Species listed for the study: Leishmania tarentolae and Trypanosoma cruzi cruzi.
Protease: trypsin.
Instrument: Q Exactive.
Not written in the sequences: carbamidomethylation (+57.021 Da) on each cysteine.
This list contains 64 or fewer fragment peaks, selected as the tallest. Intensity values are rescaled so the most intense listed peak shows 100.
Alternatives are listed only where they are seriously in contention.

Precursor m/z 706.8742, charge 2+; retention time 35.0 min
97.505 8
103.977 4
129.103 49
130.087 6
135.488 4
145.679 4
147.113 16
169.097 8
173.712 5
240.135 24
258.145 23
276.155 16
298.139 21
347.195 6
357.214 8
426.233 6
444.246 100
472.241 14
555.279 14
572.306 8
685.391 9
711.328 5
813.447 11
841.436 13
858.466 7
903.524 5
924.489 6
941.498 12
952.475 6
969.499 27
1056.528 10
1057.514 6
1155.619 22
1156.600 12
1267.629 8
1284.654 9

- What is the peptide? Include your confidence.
  KEVDQQLQPAEK
Certainty: 0.99
Could also be: none in contention

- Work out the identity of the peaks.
  y1-H2O = 129.103, y1-NH3 = 130.087, y1 = 147.113, int. PA = 169.097, b2-H2O = 240.135, b2 = 258.145, y2 = 276.155, int. PAE = 298.139, y3 = 347.195, b3 = 357.214, y4-H2O = 426.233, y4 = 444.246, b4 = 472.241, y5-NH3 = 555.279, y5 = 572.306, y6 = 685.391, b6-NH3 = 711.328, y7 = 813.447, b7 = 841.436, y8-NH3 = 924.489, y8 = 941.498, b8-NH3 = 952.475, b8 = 969.499, y9 = 1056.528, y10 = 1155.619, y11-NH3 = 1267.629, y11 = 1284.654